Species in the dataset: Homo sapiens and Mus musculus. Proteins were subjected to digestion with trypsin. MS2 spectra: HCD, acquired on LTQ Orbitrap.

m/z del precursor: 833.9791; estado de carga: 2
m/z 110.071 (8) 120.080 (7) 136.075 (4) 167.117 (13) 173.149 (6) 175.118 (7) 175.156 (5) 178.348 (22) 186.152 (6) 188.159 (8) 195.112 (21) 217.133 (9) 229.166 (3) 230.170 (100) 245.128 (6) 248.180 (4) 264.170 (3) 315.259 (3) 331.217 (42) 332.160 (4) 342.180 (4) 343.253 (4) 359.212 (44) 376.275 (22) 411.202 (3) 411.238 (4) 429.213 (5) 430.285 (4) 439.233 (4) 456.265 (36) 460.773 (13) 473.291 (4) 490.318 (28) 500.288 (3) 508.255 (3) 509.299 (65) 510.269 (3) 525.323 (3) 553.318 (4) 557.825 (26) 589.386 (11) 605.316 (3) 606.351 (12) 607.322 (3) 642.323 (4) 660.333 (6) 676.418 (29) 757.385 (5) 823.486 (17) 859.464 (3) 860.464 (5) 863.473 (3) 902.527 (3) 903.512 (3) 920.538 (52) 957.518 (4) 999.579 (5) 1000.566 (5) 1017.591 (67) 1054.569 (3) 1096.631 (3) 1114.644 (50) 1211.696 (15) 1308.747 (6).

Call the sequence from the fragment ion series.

At charge 2+, a precursor m/z of 833.9791 gives a neutral mass of 1665.944 Da.

Series: y; read from: C-terminus; start: water plus a proton (19.018):
y1 376.275: +357.257 = K(+229.16)
y2 490.318: +114.043 = N
y3 589.386: +99.068 = V
y4 676.418: +87.032 = S
y5 823.486: +147.068 = F
y6 920.538: +97.052 = P
y7 1017.591: +97.053 = P
y8 1114.644: +97.053 = P
y9 1211.696: +97.052 = P
y10 1308.747: +97.051 = P
The gap from the last y ion to the whole peptide (MH+) is 358.20, which corresponds to E with the terminal +229.16

We read the b series from the N-terminus, starting from a proton (1.007):
b1 359.212: +358.205 = E with the terminal +229.16
b2 456.265: +97.053 = P
b3 553.318: +97.053 = P

The assignment is [TMT6plex]-EPPPPPFSVNK[TMT6plex], and calculation gives its mass as 1665.950 Da.

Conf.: 0.99
Matched peaks:
* 120.08 = F immonium
* 167.12 = int(PP-CO)
* 195.11 = int(PP)
* 217.13 = int(PF-CO)
* 230.17 = intact tag
* 245.13 = int(PF)
* 331.22 = a1
* 332.16 = int(PFS)
* 342.18 = int(PPF)
* 359.21 = b1
* 376.28 = y1
* 429.21 = int(PPFS)
* 439.23 = int(PPPF)
* 456.27 = b2
* 460.77 = y6^2+
* 473.29 = y2-NH3
* 490.32 = y2
* 509.30 = y7^2+
* 525.32 = a3
* 553.32 = b3
* 557.83 = y8^2+
* 589.39 = y3
* 606.35 = y9^2+
* 642.32 = int(PPFSVN)
* 676.42 = y4
* 823.49 = y5
* 902.53 = y6-H2O
* 903.51 = y6-NH3
* 920.54 = y6
* 999.58 = y7-H2O
* 1000.57 = y7-NH3
* 1017.59 = y7
* 1096.63 = y8-H2O
* 1114.64 = y8
* 1211.70 = y9
* 1308.75 = y10